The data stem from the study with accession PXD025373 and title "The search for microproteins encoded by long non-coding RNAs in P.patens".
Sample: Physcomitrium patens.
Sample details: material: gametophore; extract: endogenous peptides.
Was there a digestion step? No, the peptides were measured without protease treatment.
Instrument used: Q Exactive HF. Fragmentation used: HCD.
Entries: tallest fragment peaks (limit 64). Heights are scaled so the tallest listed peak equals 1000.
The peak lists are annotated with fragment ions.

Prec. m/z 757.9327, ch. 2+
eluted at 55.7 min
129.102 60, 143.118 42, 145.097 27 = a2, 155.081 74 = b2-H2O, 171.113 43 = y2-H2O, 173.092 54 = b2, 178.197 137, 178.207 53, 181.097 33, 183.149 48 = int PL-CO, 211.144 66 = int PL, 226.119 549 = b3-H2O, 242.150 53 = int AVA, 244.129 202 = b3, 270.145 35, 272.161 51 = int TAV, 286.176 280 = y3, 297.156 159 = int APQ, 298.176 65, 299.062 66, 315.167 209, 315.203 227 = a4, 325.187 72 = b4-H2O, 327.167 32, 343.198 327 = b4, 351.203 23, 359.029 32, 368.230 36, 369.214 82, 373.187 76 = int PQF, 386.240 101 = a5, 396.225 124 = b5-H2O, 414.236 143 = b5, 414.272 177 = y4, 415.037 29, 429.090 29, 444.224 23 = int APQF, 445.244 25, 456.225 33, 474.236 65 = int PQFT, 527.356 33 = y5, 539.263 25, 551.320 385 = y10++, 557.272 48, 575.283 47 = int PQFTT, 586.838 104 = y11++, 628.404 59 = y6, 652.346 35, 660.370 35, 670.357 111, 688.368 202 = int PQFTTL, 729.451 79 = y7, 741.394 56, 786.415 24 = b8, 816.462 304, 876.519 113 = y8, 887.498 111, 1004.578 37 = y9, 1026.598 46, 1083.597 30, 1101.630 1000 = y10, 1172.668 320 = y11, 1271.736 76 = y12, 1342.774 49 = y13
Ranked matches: {"ATAVAPQFTTLKPLG": 0.99}
Modified residues: none
Calculated monoisotopic mass: 1513.8504 Da
Share of listed intensity explained: 75%
Taxon: Physcomitrium patens
Neutral mass: 1513.851 Da